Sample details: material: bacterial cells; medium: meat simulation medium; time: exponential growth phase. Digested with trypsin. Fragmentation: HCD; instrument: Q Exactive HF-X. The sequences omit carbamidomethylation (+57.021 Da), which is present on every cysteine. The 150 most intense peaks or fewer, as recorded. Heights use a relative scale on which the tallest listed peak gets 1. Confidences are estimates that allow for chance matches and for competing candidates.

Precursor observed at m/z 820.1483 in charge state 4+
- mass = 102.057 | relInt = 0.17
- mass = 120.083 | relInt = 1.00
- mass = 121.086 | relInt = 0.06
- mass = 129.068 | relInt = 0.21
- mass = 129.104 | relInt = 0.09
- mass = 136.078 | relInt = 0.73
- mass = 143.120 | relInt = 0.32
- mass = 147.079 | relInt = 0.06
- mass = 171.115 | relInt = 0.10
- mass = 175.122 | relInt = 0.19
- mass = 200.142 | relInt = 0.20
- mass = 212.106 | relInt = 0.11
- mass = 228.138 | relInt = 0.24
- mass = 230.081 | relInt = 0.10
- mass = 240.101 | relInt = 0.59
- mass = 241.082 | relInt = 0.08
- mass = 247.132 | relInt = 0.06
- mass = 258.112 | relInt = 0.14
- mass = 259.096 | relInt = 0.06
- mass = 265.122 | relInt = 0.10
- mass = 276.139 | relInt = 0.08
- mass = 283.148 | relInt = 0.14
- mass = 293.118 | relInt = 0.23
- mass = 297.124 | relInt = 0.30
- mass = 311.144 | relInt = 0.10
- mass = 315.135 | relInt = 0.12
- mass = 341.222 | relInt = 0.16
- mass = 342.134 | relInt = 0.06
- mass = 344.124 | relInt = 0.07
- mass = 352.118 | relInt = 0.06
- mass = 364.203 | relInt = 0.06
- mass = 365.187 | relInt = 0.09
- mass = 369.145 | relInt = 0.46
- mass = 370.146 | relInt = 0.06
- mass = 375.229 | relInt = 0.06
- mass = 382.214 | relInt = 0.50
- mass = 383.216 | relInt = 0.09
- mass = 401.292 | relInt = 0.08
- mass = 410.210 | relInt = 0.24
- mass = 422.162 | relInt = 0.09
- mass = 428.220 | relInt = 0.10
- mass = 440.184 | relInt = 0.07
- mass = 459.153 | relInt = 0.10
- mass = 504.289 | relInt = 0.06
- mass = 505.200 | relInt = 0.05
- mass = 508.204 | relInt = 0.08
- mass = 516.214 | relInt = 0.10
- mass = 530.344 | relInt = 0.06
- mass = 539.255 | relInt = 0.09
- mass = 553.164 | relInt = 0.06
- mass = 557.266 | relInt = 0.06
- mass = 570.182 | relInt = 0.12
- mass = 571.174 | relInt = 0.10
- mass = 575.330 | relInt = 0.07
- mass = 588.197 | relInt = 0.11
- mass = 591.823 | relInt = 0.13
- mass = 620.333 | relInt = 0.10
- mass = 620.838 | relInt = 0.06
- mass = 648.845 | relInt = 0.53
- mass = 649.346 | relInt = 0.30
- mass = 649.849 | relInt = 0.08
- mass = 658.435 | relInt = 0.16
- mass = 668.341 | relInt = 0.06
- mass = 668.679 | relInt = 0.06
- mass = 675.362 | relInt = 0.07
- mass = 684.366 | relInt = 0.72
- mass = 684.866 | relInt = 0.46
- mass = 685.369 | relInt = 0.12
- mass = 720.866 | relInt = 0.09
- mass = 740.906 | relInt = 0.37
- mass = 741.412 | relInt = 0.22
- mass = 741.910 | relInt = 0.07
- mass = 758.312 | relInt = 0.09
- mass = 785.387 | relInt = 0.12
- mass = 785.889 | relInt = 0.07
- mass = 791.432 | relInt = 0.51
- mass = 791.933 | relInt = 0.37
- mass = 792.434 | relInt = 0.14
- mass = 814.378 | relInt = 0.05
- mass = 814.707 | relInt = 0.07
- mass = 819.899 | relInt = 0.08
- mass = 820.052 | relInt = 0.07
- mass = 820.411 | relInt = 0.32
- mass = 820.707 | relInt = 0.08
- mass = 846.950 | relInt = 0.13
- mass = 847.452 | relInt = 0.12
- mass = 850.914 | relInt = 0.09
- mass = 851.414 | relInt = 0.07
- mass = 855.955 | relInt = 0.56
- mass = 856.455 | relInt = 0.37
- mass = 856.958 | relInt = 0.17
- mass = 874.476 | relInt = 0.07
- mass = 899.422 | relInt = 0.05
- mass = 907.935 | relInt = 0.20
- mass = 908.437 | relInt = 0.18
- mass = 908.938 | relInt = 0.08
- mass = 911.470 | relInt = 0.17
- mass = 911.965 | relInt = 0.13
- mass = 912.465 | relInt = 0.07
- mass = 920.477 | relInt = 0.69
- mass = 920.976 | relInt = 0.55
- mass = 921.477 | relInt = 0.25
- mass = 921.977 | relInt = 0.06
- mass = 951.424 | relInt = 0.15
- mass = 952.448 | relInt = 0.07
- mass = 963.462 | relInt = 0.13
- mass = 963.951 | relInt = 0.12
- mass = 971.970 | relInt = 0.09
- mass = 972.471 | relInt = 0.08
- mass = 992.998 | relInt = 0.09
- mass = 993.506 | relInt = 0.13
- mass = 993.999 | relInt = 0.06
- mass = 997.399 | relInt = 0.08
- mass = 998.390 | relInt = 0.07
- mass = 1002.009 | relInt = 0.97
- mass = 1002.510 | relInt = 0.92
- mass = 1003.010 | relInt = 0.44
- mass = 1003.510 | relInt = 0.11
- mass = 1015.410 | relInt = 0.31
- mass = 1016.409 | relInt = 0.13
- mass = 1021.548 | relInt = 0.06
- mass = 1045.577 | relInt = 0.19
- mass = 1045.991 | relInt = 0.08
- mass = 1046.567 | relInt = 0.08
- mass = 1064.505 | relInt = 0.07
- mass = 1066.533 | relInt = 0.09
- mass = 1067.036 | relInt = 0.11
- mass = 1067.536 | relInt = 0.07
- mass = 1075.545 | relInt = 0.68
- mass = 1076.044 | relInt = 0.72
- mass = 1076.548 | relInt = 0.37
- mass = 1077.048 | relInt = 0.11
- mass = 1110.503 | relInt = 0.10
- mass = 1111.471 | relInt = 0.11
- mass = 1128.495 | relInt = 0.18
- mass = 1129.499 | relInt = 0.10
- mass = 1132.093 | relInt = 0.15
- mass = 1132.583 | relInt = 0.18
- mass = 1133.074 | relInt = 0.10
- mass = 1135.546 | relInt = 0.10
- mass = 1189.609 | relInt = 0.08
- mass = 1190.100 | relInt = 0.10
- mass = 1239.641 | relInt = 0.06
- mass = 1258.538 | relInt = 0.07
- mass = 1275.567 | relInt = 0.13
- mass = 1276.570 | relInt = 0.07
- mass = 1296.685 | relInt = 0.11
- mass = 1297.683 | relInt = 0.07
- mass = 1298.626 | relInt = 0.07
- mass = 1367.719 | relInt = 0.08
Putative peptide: EQGIEDNNDLFYEETLAGGHGTNDKELLR (99%)
Share of listed intensity explained: 75%; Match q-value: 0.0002; Order taken from the database: E1-Q2, D6-N8, G21-D24, K25-E26
Fragment matches: 175.122 (y1), 401.292 (y3), 658.435 (y5), 1045.577 (y9), 591.823 (y10++), 620.333 (y11++), 1296.685 (y12), 648.845 (y12++), 1367.719 (y13), 684.366 (y13++), 740.906 (y14++), 791.432 (y15++), 855.955 (y16++), 920.477 (y17++), 1002.009 (y18++), 668.341 (y18+++), 1075.545 (y19++), 1132.093 (y20++), 1189.609 (y21++), 258.112 (b2), 315.135 (b3), 428.220 (b4), 557.266 (b5), 1015.410 (b9), 1128.495 (b10), 1275.567 (b11), 675.362 (y13-H2O++), 846.950 (y16-H2O++), 911.470 (y17-H2O++), 992.998 (y18-H2O++), 1066.533 (y19-H2O++), 240.101 (b2-H2O), 297.124 (b3-H2O), 410.210 (b4-H2O), 539.255 (b5-H2O), 997.399 (b9-H2O), 998.390 (b9-NH3), 1111.471 (b10-NH3), 1258.538 (b11-NH3), 102.057 (a1), 129.068 (int AG), 143.120 (int GI-CO), 171.115 (int GI), 230.081 (int DN), 259.096 (int EE), 265.122 (int YE-CO), 283.148 (int FY-CO), 293.118 (int YE), 311.144 (int FY), 344.124 (int DNN), 422.162 (int YEE), 440.184 (int FYE), 459.153 (int DNND), 120.083 (immonium F), 136.078 (immonium Y), 121.086 (immonium F M+1), 620.838 (y11++ M+1), 649.346 (y12++ M+1), 649.849 (y12++ M+2), 668.679 (y18+++ M+1), 684.866 (y13++ M+1), 685.369 (y13++ M+2), 741.412 (y14++ M+1), 741.910 (y14++ M+2), 791.933 (y15++ M+1), 792.434 (y15++ M+2), 847.452 (y16-H2O++ M+1), 856.455 (y16++ M+1), 856.958 (y16++ M+2), 911.965 (y17-H2O++ M+1), 912.465 (y17-H2O++ M+2), 920.976 (y17++ M+1), 921.477 (y17++ M+2), 921.977 (y17++ M+3), 993.506 (y18-H2O++ M+1), 1002.510 (y18++ M+1), 1003.010 (y18++ M+2), 1003.510 (y18++ M+3), 1016.409 (b9 M+1), 1067.036 (y19-H2O++ M+1), 1067.536 (y19-H2O++ M+2), 1076.044 (y19++ M+1), 1076.548 (y19++ M+2), 1077.048 (y19++ M+3), 1129.499 (b10 M+1), 1190.100 (y21++ M+1), 1276.570 (b11 M+1), 1297.683 (y12 M+1)